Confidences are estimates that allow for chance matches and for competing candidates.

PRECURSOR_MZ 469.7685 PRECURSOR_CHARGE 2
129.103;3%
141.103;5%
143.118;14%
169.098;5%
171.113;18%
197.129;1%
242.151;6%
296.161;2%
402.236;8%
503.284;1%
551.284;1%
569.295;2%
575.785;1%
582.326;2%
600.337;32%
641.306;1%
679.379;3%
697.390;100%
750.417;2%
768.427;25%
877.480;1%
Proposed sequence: AVAPPTPASK
Est. probability: 0.99
PTMs: none; Formula: C42H71N11O13; Explained intensity: 97%; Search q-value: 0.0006; Source protein: Chromobox protein homolog 2 (CBX2, Q14781); Protein positions: 418-427; Protein's organism: Homo sapiens; Observed mass: 937.522 Da; Order not fixed by the main ion series: A1-V2, P7-K10
Labelled peaks: y4 = 402.24; y5 = 503.28; y6 = 600.34; y7 = 697.39; y8 = 768.43; b2 = 171.11; b3 = 242.15; y1-H2O = 129.10; y6-H2O = 582.33; y7-H2O = 679.38; y8-H2O = 750.42; a2 = 143.12; internal AP-CO = 141.10; internal AP = 169.10; internal PPT = 296.16; internal PPTPAS = 551.28

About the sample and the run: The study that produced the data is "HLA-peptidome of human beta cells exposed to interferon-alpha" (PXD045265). The sample is from Homo sapiens. Conditions of this sample: strain: ECN90 beta-cell line; material: pancreatic beta cells; treatment: interferon-alpha; fraction: odd HPLC fractions pool. The peptides were analyzed without enzymatic digestion. Data were collected on Q Exactive HF.